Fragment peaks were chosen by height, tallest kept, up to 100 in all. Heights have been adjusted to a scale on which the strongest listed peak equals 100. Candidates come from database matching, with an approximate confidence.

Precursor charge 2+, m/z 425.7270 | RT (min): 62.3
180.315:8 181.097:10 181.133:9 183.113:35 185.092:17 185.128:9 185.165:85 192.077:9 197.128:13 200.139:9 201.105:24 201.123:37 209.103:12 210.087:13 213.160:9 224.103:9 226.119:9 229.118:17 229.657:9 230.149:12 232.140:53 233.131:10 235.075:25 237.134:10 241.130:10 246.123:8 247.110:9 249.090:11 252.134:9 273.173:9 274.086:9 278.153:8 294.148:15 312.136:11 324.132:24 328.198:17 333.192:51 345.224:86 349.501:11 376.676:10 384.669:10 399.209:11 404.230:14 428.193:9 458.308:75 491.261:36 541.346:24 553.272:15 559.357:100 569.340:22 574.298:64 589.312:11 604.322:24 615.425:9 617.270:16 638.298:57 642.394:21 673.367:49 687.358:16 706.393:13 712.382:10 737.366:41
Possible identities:
- IVM[Oxidation]SAWK (0.90)
Modifications: oxidation on M3
Formula: C39H63N9O10S
Precursor error: -2.8 ppm
Backbone bonds with an ion: 5 of 6
Protein match: Vitamin B12-dependent ribonucleotide reductase (CT0578, Q8KEV4)
Position in protein: 393-399
Precursor neutral mass: 849.439 Da
Stretches of unproven order: W6-K7
Annotated peaks:
m/z 185.165: a(2)
m/z 213.160: b(2)
m/z 333.192: y(2)
m/z 404.230: y(3)
m/z 491.261: y(4)
m/z 574.298: y(5)-CH4SO
m/z 638.298: y(5)
m/z 673.367: y(6)-CH4SO
m/z 737.366: y(6)
Further peaks fit a co-eluting peptide: GSM[Oxidation]TLLGR (2+, m/z 425.73): y(2) 232.140, y(3) 345.224, y(4) 458.308, y(5) 559.357, y(6) 706.393

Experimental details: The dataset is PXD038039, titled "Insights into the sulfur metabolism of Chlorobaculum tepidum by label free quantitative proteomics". The sample was sourced from Chlorobaculum tepidum TLS. Conditions of this sample: material: whole cell lysate; time: 20 hours post incubation. Proteins were subjected to digestion with trypsin. The peptide ions were fragmented by HCD.